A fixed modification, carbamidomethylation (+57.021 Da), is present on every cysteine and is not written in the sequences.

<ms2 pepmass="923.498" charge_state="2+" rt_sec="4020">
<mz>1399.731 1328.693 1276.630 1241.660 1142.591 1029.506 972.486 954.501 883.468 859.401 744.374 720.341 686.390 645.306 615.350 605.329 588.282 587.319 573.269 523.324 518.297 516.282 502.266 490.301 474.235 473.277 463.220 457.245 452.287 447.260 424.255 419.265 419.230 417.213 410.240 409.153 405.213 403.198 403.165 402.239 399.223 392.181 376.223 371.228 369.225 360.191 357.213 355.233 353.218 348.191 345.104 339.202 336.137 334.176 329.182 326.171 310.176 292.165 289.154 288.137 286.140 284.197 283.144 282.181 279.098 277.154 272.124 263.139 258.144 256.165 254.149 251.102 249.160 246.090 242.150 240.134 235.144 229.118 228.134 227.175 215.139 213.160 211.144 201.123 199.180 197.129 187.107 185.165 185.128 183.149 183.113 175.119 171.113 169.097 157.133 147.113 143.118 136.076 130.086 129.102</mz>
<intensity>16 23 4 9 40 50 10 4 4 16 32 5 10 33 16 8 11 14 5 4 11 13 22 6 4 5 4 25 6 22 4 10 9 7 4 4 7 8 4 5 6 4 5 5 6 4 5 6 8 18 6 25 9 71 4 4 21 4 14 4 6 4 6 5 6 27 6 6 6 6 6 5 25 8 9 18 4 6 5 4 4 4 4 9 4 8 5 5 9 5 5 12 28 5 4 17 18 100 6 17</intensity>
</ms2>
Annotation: 147.113 is y1+, 310.176 is y2+, 457.245 is y3+, 588.282 is y4+, 645.306 is y5+, 744.374 is y6+, 859.401 is y7+, 972.486 is y8+, 1029.506 is y9+, 1142.591 is y10+, 1241.660 is y11+, 1328.693 is y12+, 1399.731 is y13+, 171.113 is b2+, 334.176 is b3+, 447.260 is b4+, 518.297 is b5+, 605.329 is b6+, 129.102 is y1-H2O+, 130.086 is y1-NH3+, 292.165 is y2-H2O+, 587.319 is b6-H2O+, 686.390 is b7-H2O+, 143.118 is a2+, 419.265 is a4+, 490.301 is a5+, 157.133 is int. LA-CO, 169.097 is int. SV-H2O, 185.128 is int. LA, 185.165 is int. VL-CO, 187.107 is int. SV, 201.123 is int. LD-CO, 213.160 is int. VL, 229.118 is int. LD, 235.144 is int. VY-CO, 240.134 is int. ASV-H2O, 249.160 is int. YL-CO, 258.144 is int. ASV, 263.139 is int. VY, 272.124 is int. DVG, 277.154 is int. YL, 284.197 is int. LGL, 286.140 is int. GLD, 288.137 is int. VGM, 336.137 is int. GMF, 348.191 is int. YLA, 357.213 is int. SVLG, 371.228 is int. LASV, 376.223 is int. VYL, 399.223 is int. LGLD, 403.165 is int. DVGM, 136.076 is Y immonium
Top hit: AVYLASVLGLDVGMFYK - confident
Modified residues: none
Explained intensity: 72%
Cleavages seen: 15 of 16
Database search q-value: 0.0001
Precursor neutral mass: 1844.981 Da
Order not fixed by the main ion series: A1-V2
Apparently also in the isolation window: DYIALLPLDENGEENEAGEVFIYR, 3+, precursor 923.79. Ions: 175.119 is y1+, 279.098 is b2+, 392.181 is b3+, 463.220 is b4+, 883.468 is y7+, 954.501 is y8+

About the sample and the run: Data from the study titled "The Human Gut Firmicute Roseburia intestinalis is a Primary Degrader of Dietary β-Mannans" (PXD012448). The sample analysed here came from Roseburia intestinalis L1-82. The sample: strain: L1-82; genome: PRJNA30005; medium: YCFA with 0.5% glucose; time: mid-exponential phase. Proteins were proteolysed with trypsin. The spectra come from Q Exactive, and fragmentation was by HCD.